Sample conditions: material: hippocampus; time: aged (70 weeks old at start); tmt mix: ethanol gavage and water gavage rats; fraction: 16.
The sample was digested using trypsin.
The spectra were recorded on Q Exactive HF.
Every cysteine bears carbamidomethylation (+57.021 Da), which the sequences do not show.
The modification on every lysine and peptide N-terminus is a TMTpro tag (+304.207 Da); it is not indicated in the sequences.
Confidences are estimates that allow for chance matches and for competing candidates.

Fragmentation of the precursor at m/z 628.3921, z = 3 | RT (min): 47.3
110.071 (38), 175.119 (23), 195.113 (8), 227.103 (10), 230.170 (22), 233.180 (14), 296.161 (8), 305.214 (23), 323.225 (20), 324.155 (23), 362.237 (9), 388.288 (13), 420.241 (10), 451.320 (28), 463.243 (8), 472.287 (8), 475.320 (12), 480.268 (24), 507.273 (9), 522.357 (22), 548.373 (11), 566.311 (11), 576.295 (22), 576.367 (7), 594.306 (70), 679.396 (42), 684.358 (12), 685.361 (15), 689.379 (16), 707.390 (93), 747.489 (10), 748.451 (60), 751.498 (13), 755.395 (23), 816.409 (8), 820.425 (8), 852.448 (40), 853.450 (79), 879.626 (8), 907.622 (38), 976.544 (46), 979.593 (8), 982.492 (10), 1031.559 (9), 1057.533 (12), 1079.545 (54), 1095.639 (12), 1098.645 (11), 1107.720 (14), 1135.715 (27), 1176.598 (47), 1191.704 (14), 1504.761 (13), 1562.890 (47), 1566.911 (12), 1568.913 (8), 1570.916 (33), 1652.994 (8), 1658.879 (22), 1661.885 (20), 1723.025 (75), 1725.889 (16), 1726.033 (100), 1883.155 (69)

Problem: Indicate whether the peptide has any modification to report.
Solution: No modifications to list.

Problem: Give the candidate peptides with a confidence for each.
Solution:
1. GLKPMPEAK | high

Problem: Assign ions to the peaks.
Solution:
m/z 305.214: tag ion
m/z 362.237: b1
m/z 451.320: y1
m/z 475.320: b2
m/z 480.268: y6-NH3(2+)
m/z 522.357: y2
m/z 748.451: y4
m/z 879.626: a3
m/z 907.622: b3
m/z 976.544: y6
m/z 1107.720: a5
m/z 1135.715: b5
m/z 1883.155: precursor

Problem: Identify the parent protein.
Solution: Paternally-expressed gene 3 protein (Peg3, A0A8I5Y6D0), residues 245 to 253.